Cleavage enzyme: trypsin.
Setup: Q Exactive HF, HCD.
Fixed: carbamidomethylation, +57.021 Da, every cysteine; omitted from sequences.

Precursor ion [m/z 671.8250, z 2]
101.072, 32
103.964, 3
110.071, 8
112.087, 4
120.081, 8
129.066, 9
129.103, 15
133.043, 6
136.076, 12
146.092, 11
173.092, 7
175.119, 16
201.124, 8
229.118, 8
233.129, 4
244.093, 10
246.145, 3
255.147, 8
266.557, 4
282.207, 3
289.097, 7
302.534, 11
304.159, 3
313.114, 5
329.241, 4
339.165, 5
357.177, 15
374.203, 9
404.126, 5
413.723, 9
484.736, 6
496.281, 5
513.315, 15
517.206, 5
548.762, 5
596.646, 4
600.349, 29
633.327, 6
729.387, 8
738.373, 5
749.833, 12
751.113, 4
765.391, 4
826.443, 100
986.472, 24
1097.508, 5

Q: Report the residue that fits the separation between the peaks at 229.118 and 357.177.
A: The two peaks differ by 128.059; this matches glutamine (Q), residue mass 128.059.

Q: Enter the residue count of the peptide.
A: The peptide has 11 residues.

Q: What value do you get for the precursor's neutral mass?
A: Result 1341.635 Da; calc: (m/z − 1.00728) × 2.

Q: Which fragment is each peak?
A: y(1) +R 175.119, y(4) +PLQ 513.315, y(5) +S 600.349, y(6) +E 729.387, y(7) +P 826.443, y(7)++ 413.723, y(8) +C 986.472, b(2) +LD 229.118, b(3) +Q 357.177, b(4) +C 517.206, y(4)-NH3 496.281, y(8)-H2O++ 484.736, y(9)-NH3 1097.508, y(9)-H2O++ 548.762, b(3)-H2O 339.165, a(2) 201.124, internal DQ 244.093, internal QC 289.097, internal DQC 404.126, Imm-Q 101.072, Imm-R-NH3 112.087, Imm-C(cam) 133.043

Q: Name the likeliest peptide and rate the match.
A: LDQCPESPLQR - 0.99

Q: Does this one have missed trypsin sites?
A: No site was missed.